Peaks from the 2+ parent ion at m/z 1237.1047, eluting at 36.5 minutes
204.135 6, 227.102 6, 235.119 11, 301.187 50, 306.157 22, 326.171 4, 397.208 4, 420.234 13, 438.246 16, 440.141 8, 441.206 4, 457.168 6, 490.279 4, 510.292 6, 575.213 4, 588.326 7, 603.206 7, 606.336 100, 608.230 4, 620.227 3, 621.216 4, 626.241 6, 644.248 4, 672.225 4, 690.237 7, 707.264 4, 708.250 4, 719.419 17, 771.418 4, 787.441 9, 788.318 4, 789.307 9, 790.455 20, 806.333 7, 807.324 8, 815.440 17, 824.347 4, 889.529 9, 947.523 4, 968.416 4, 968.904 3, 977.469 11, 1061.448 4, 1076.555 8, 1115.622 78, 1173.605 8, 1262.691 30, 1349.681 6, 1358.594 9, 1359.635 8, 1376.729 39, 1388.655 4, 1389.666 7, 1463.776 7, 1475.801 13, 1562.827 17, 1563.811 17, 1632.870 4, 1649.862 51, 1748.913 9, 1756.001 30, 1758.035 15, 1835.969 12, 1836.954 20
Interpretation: YSDNGTSVSSVNFPEVALPAHPGK (99%)
Modified residues: none
Chemical formula: C109H165N29O37
Theoretical neutral mass: 2472.1921 Da
Matched intensity: 67%
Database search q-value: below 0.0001
Matched peaks: y(2) at 204.135, y(3) at 301.187, y(4) at 438.246, y(6) at 606.336, y(7) at 719.419, y(8) at 790.455, y(9) at 889.529, y(11) at 1115.622, y(12) at 1262.691, y(13) at 1376.729, y(14) at 1475.801, y(15) at 1562.827, y(16) at 1649.862, y(18) at 1835.969, b(8) at 824.347, b(13) at 1358.594, y(4)-H2O at 420.234, b(6)-H2O at 620.227, b(6)-NH3 at 621.216, b(7)-H2O at 707.264, b(7)-NH3 at 708.250, b(8)-H2O at 806.333, b(8)-NH3 at 807.324, internal-PE at 227.102, internal-HP at 235.119, internal-PAH at 306.157, internal-PEV at 326.171, internal-PEVA at 397.208, internal-PEVAL at 510.292

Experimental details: The protease used was trypsin. The mass spectrometer used for acquisition was Q Exactive.